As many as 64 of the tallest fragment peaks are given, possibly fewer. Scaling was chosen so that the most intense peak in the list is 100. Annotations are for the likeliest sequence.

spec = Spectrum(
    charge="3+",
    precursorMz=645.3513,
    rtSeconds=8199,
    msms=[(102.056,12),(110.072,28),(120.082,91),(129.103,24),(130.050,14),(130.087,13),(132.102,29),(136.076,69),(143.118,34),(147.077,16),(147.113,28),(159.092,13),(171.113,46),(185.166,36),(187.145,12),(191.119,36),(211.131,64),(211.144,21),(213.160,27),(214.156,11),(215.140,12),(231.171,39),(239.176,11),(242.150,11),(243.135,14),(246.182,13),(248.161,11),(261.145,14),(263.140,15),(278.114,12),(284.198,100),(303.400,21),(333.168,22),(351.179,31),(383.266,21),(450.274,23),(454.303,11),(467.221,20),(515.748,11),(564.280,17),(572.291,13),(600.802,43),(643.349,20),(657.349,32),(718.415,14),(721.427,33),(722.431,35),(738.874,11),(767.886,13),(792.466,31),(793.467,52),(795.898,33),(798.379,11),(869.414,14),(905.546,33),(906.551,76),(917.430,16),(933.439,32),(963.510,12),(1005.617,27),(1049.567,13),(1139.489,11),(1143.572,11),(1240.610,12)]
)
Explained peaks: 284.20 internal-LGL | 120.08 F immonium | 136.08 Y immonium | 600.80 b11++ | 231.17 y2+ | 795.90 b15++ | 933.44 b8+ | 657.35 b12++ | 351.18 b3+ | 132.10 y1+ | 110.07 H immonium | 213.16 y2-H2O+ | 333.17 b3-H2O+ | 383.27 y4-H2O+ | 467.22 b8++ | 572.29 b10++ | 278.11 internal-YGG | 515.75 b9++ | 738.87 b13++ | 1143.57 b10+
Likeliest peptide: NVHPSFHNPLGLYGGLVL (confident)
Modifications: none
Calculated mass: 1933.0210 Da
Share of listed intensity explained: 41%
Cleavages seen: 10 of 17
Protein's organism: Drosophila melanogaster
Neutral mass: 1933.032 Da

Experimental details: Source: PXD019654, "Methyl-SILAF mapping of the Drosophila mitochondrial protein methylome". The sample originates from Drosophila melanogaster. The protease here was trypsin. The experiment used HCD for fragmentation.